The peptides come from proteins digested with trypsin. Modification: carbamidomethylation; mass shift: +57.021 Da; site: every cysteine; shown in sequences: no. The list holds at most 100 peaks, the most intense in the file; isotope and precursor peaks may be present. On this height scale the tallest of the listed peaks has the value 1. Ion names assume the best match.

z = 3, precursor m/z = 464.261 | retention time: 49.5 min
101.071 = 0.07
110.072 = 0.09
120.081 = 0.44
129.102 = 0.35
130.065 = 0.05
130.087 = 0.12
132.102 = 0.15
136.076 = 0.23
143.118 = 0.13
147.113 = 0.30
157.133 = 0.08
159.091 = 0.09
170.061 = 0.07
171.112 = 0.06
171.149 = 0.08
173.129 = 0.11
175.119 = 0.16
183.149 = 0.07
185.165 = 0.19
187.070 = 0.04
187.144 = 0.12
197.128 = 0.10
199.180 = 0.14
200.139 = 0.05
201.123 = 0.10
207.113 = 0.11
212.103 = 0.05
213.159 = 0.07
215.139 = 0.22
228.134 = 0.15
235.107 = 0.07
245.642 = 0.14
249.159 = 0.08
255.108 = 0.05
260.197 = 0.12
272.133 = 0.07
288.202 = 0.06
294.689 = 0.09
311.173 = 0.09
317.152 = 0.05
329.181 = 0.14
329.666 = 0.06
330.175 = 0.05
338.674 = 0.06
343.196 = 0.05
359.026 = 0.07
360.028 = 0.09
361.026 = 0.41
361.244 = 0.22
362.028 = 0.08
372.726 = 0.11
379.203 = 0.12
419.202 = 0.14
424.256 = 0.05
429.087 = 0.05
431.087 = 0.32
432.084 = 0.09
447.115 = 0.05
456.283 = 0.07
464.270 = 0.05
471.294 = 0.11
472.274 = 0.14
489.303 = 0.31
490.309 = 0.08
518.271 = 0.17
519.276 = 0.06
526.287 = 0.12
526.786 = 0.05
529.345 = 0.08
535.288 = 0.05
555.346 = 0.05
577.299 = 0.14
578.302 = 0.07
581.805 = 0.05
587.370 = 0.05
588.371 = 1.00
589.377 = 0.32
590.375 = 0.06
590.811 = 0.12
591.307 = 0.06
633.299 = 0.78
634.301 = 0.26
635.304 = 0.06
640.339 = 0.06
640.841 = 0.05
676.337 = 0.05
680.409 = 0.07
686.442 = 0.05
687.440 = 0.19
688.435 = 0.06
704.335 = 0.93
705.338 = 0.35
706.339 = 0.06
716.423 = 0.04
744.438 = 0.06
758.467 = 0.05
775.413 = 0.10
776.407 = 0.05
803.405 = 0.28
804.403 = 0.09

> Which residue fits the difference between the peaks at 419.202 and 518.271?
A gap of 99.069 fits valine (V), residue mass 99.068.

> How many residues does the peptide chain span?
It has 12 residues.

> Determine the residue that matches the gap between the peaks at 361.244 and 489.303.
The spacing comes out at 128.059. That corresponds to glutamine (Q), residue mass 128.059.

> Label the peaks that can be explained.
101.071 = Imm-Q | 120.081 = Imm-F | 129.102 = y1-H2O+ | 130.087 = y1-NH3+ | 143.118 = int(AV-CO) | 147.113 = y1+ | 171.112 = int(AV) | 187.070 = int(DA) | 187.144 = int(TI-CO) | 197.128 = int(TI-H2O) | 200.139 = int(VQ-CO) | 215.139 = int(TI) | 228.134 = int(VQ) | 255.108 = b2-NH3+ | 260.197 = y2+ | 272.133 = b2+ | 294.689 = y5++ | 311.173 = int(VQT-H2O) | 317.152 = b5++ | 329.181 = int(VQT) | 343.196 = int(QTI) | 361.244 = y3+ | 419.202 = b3+ | 471.294 = y4-H2O+ | 472.274 = y4-NH3+ | 489.303 = y4+ | 490.309 = y4+ iso1 | 518.271 = b4+ | 519.276 = b4+ iso1 | 588.371 = y5+ | 589.377 = y5+ iso1 | 633.299 = b5+ | 634.301 = b5+ iso1 | 635.304 = b5+ iso2 | 676.337 = a6+ | 687.440 = y6+ | 704.335 = b6+ | 705.338 = b6+ iso1 | 706.339 = b6+ iso2 | 775.413 = a7+ | 803.405 = b7+ | 804.403 = b7+ iso1

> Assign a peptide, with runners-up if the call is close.
DRFVDAVVQTIK [almost certain, 99%]

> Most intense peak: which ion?
You are looking at y5+ at m/z 588.371, which corresponds to the last 5 residues (VQTIK), charge 1+.